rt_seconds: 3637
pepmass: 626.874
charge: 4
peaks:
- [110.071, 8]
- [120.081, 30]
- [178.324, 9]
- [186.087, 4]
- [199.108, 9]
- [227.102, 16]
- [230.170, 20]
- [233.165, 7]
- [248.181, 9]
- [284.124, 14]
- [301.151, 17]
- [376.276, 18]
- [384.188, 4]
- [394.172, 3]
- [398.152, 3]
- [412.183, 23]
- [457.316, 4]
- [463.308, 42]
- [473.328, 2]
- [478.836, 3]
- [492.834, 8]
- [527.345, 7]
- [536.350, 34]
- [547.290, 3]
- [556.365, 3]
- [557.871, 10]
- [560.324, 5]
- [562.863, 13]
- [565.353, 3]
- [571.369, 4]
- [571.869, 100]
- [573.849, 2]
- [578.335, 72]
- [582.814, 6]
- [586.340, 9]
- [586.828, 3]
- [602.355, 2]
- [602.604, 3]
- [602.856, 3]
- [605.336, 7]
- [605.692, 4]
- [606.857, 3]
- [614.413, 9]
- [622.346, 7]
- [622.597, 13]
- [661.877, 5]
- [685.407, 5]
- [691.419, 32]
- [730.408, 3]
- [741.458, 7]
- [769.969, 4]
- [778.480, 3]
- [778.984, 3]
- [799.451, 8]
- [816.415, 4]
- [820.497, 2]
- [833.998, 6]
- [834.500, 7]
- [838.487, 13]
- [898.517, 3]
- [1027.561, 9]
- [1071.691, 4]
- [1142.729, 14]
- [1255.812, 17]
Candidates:
* [TMT6plex]-K[TMT6plex]VLNASAIPEGQFIDSK[TMT6plex] - 99%
PTMs: a TMT 6/10/11-plex tag on the N-terminus, a TMT 6/10/11-plex tag on K1 and a TMT 6/10/11-plex tag on K17
Intensity explained: 72%
Cleavages seen: 12 of 16
Peptide ends: one end was not made by the enzyme
Stretches of unproven order: K1-N4, P9-E10
Peaks accounted for: 120.08 [F immonium] | 186.09 [internal NA] | 199.11 [internal PE-CO] | 227.10 [internal PE] | 230.17 [cleaved tag] | 284.12 [internal PEG] | 376.28 [y1] | 412.18 [internal PEGQ] | 457.32 [b4++] | 463.31 [y2] | 492.83 [b5++] | 527.35 [b6-H2O++] | 536.35 [b6++] | 560.32 [y3-H2O] | 562.86 [b7-H2O++] | 571.87 [b7++] | 578.34 [y3] | 691.42 [y4] | 741.46 [b10++] | 769.97 [b11++] | 834.00 [b12++] | 834.50 [b12++ isotope] | 838.49 [y5] | 1071.69 [b6] | 1142.73 [b7] | 1255.81 [b8]

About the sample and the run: Sample: Mus musculus. Recorded for this sample: strain: C57BL/6J; material: quadriceps muscle; extract: TiO2 phosphopeptide enrichment (acetyl-lysine flow-through); sex: male; mixed groups: young, aged, aged + Corylin, pooled reference. Proteolysis: trypsin. Source instrument: Orbitrap Fusion Lumos.